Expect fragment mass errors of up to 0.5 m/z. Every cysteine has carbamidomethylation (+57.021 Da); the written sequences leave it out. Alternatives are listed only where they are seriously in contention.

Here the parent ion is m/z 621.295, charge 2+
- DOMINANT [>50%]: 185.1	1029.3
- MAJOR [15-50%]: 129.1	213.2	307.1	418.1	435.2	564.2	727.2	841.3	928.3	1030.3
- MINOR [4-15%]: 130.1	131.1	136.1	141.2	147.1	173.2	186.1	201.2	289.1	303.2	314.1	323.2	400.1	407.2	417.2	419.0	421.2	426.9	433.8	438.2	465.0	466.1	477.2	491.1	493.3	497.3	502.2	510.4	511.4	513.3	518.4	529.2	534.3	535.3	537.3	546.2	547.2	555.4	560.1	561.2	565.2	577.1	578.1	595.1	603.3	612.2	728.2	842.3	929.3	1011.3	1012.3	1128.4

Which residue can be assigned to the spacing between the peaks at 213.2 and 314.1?
The gap equals 100.9 and corresponds to threonine (T), which has a residue mass of 101.0.

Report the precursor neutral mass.
Taking the proton mass 1.00728 off the m/z and then multiplying by 2 gives 1240.575 Da.

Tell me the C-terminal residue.
K, that is, lysine.

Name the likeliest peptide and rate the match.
{"IVTSNYEQCK": "confident, 99%"}

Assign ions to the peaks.
m/z 147.1: y_1
m/z 307.1: y_2
m/z 435.2: y_3
m/z 564.2: y_4
m/z 727.2: y_5
m/z 841.3: y_6
m/z 421.2: y_6^2
m/z 928.3: y_7
m/z 1029.3: y_8
m/z 1128.4: y_9
m/z 213.2: b_2
m/z 314.1: b_3
m/z 129.1: y_1-H2O
m/z 289.1: y_2-H2O
m/z 417.2: y_3-H2O
m/z 418.1: y_3-NH3
m/z 546.2: y_4-H2O
m/z 1011.3: y_8-H2O
m/z 1012.3: y_8-NH3
m/z 497.3: b_5-H2O
m/z 185.1: a_2
m/z 612.2: p-H2O^2
m/z 136.1: imm Y
m/z 419.0: y_3-NH3 M+1
m/z 565.2: y_4 M+1
m/z 728.2: y_5 M+1
m/z 842.3: y_6 M+1
m/z 929.3: y_7 M+1
m/z 1030.3: y_8 M+1